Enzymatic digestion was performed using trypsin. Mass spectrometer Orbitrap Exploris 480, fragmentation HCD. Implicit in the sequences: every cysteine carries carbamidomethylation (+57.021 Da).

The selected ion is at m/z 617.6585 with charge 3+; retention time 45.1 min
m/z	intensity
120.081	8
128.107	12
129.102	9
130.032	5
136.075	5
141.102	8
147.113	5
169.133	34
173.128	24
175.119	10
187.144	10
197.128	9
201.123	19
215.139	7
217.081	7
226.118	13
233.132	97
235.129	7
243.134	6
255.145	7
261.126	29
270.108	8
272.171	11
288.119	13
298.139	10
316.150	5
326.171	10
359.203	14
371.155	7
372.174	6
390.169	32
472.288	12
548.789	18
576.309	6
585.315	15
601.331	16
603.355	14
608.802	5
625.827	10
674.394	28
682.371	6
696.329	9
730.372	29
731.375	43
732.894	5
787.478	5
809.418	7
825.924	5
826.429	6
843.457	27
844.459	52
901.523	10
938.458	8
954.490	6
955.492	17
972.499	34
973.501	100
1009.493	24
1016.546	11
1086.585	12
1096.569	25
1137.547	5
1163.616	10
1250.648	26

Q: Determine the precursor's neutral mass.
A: It comes to 1849.954 Da, via (m/z − 1.00728) × 3.

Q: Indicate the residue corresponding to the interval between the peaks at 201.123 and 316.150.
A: The residue mass of aspartate (D) is 115.027, which matches the gap of 115.027.

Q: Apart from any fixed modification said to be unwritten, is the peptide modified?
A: No, nothing to report.

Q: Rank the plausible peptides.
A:
1. VTDATISFDNIASVNRK	confident, 99%

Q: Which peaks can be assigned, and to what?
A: 147.113: y1, 603.355: y5, 674.394: y6, 787.478: y7, 901.523: y8, 1016.546: y9, 1163.616: y10, 1250.648: y11, 625.827: y11^2, 682.371: y12^2, 732.894: y13^2, 825.924: y15^2, 201.123: b2, 316.150: b3, 129.102: y1-18, 298.139: b3-18, 173.128: a2, 270.108: internal TDA-18, 288.119: internal TDA, 120.081: immonium F, 826.429: y15^2+i

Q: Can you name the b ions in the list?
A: b2 and b3.

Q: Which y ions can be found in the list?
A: y1, y5, y6, y7, y8, y9, y10, y11, y12, y13 and y15.

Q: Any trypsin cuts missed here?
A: 1, located after R16.

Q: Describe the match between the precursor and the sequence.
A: The error is +0.2 ppm relative to the theoretical m/z of 617.6584.